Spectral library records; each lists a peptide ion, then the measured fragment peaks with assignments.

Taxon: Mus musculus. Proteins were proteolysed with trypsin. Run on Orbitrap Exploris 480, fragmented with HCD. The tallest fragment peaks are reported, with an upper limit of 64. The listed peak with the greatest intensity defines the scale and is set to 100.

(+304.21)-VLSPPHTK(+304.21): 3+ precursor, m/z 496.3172
120.08: 8,
136.08: 5,
156.08: 11,
158.09: 8,
175.12: 21,
230.17: 10,
233.18: 7,
235.12: 7 <internal-PH>,
257.16: 27,
286.15: 6,
295.20: 5,
299.24: 6,
304.16: 9,
305.22: 28 <tag ion>,
306.70: 10,
321.21: 7,
336.21: 8 <y3-H2O++>,
349.24: 13,
356.93: 6,
371.19: 12,
376.25: 19,
376.29: 16 <a1>,
384.74: 9 <y4-H2O++>,
388.29: 11,
392.25: 9,
393.75: 8 <y4++>,
400.25: 6,
400.75: 6,
404.29: 50 <b1>,
410.20: 6,
418.88: 6,
418.90: 6,
418.93: 5,
419.32: 6,
442.27: 19 <y5++>,
449.21: 23,
451.32: 48 <y1>,
461.21: 10,
467.22: 25,
469.80: 6,
479.22: 24,
485.32: 6,
489.38: 5 <a2>,
491.32: 9,
513.31: 33,
517.37: 28 <b2>,
532.29: 7,
534.36: 11 <y2-H2O>,
552.37: 54 <y2>,
574.87: 6,
576.41: 6 <a3>,
586.39: 58 <b3-H2O>,
604.40: 100 <b3>,
612.38: 7,
663.33: 14,
671.42: 8 <y3-H2O>,
689.43: 27 <y3>,
729.42: 5,
762.40: 20,
768.48: 7 <y4-H2O>,
786.49: 22 <y4>,
875.48: 8,
883.54: 7 <y5>,
970.57: 7 <y6>
Conf.: 99%

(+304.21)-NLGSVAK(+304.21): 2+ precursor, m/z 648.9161
120.08: 6,
136.08: 35,
158.09: 7,
175.12: 33,
179.17: 10,
183.11: 6,
230.17: 34,
232.18: 9,
233.18: 31,
233.19: 10,
240.10: 6,
248.20: 7,
262.15: 8,
305.22: 36 <tag ion>,
322.24: 7,
388.29: 6,
419.26: 46 <b1>,
451.32: 46 <y1>,
452.74: 6,
474.72: 6,
497.77: 7,
504.35: 17 <a2>,
522.36: 38 <y2>,
532.35: 24 <b2>,
548.38: 15,
562.29: 12,
574.78: 8,
575.28: 44,
584.88: 9,
589.37: 17 <b3>,
616.88: 8,
617.35: 7,
617.38: 21,
617.85: 14,
621.43: 7 <y3>,
640.40: 13 <precursor-NH3++>,
667.31: 7,
676.40: 43 <b4>,
690.36: 12,
691.36: 16,
693.34: 6,
708.46: 15 <y4>,
717.43: 8,
747.47: 12 <y5-H2O>,
757.46: 7 <b5-H2O>,
765.49: 32 <y5>,
768.36: 6,
775.47: 32 <b5>,
846.51: 25 <b6>,
869.41: 13,
878.57: 22 <y6>,
992.62: 9,
1064.65: 8,
1072.62: 7,
1073.62: 8,
1078.64: 8,
1079.58: 8,
1079.64: 8,
1117.68: 7,
1118.66: 15,
1134.70: 31,
1135.69: 64,
1136.69: 100,
1140.70: 20
Conf.: 99%

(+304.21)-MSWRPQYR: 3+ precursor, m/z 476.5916
120.08: 28,
136.08: 22 <imm(Y)>,
144.08: 8,
145.08: 6,
156.08: 6,
157.11: 6 <y1-H2O>,
158.09: 18 <y1-NH3>,
159.09: 34 <imm(W)>,
175.12: 81 <y1>,
199.12: 5,
226.12: 17 <internal-PQ>,
230.17: 6,
260.15: 7,
261.15: 7,
265.13: 7,
274.12: 10 <internal-SW>,
288.21: 6,
305.22: 22 <tag ion>,
321.16: 10 <y2-NH3>,
326.16: 6,
348.26: 6,
376.25: 14,
388.29: 6,
389.18: 6 <internal-PQY>,
392.25: 7,
418.30: 7,
433.24: 11 <b4++>,
436.26: 19 <b1>,
451.32: 14,
466.24: 6 <y3>,
468.28: 7,
489.34: 9,
523.29: 24 <b2>,
531.80: 7,
545.80: 12 <b6++>,
546.27: 20 <y4-NH3>,
563.30: 100 <y4>,
596.31: 6,
625.30: 10,
625.81: 13,
628.81: 6,
633.32: 11,
633.82: 42,
634.32: 81,
636.83: 31,
637.33: 44,
648.31: 6,
648.82: 9,
650.82: 7,
702.37: 14 <y5-NH3>,
790.45: 10,
791.39: 9,
791.45: 10,
792.39: 16,
795.46: 13,
796.47: 17,
798.41: 5,
848.45: 6 <b4-NH3>,
888.45: 19 <y6-NH3>,
932.48: 8,
950.49: 5,
975.49: 49 <y7-NH3>,
1064.52: 8,
1106.53: 15
Conf.: 99%

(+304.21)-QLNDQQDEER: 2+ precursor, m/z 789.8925
138.06: 8,
158.09: 7 <y1-NH3>,
173.09: 4,
175.12: 46 <y1>,
230.17: 8,
233.18: 5,
245.08: 4 <internal-DE>,
248.20: 5,
269.13: 6,
287.14: 5 <y2-NH3>,
302.14: 6,
304.16: 31 <y2>,
305.22: 9 <tag ion>,
322.24: 4,
355.13: 5,
405.28: 10 <a1>,
415.20: 4 <y3-H2O>,
416.26: 5,
433.21: 57 <y3>,
433.28: 37 <b1>,
527.30: 4,
530.22: 4 <y4-H2O>,
531.21: 7 <y4-NH3>,
546.36: 12 <b2>,
548.23: 8 <y4>,
659.27: 4 <y5-NH3>,
660.40: 11 <b3>,
676.29: 5 <y5>,
702.37: 12,
711.37: 6,
732.38: 8,
741.39: 11,
758.40: 4 <b4-NH3>,
775.43: 31 <b4>,
781.38: 12 <precursor-NH3++>,
786.34: 13 <y6-H2O>,
787.33: 15 <y6-NH3>,
804.35: 84 <y6>,
832.38: 4,
903.49: 9 <b5>,
919.38: 8 <y7>,
1016.40: 7 <y8-NH3>,
1031.55: 4 <b6>,
1033.43: 12 <y8>,
1146.51: 21 <y9>,
1146.58: 8 <b7>,
1257.54: 4,
1274.57: 5,
1275.62: 5 <b8>,
1347.61: 4,
1349.62: 10,
1400.62: 15,
1401.62: 19,
1404.64: 9,
1405.63: 12,
1406.64: 20,
1416.64: 13,
1417.64: 53,
1418.64: 100,
1421.65: 49,
1422.65: 53,
1423.66: 83,
1447.64: 6,
1449.65: 5
Conf.: 99%